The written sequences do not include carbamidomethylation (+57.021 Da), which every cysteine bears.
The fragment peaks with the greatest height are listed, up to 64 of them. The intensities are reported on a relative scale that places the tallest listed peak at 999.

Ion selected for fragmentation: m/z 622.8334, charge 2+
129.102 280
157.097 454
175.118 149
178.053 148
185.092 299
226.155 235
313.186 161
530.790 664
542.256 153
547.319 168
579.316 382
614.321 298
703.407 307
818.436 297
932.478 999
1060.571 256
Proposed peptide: SPKNDGVTATVR, 0.99
Formula: C51H89N17O19; Share of listed intensity explained: 92%; Backbone bonds with an ion: 7 of 11; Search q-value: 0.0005; Neutral mass: 1243.652 Da; Order taken from the database: G6-V7, T8-V11
Peak identities:
129.102 280 ?
157.097 454 a2
175.118 149 y1
178.053 148 ?
185.092 299 b2
226.155 235 internal PK
313.186 161 b3
530.790 664 y10^2
542.256 153 b5
547.319 168 y5
579.316 382 y11^2
614.321 298 precursor-NH3^2
703.407 307 y7
818.436 297 y8
932.478 999 y9
1060.571 256 y10

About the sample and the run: Recorded for this sample: material: biological traces on historical clothing; extract: SDS-PAGE single band, trypsin digest. The digestion used trypsin. The peptides were measured on Orbitrap Astral.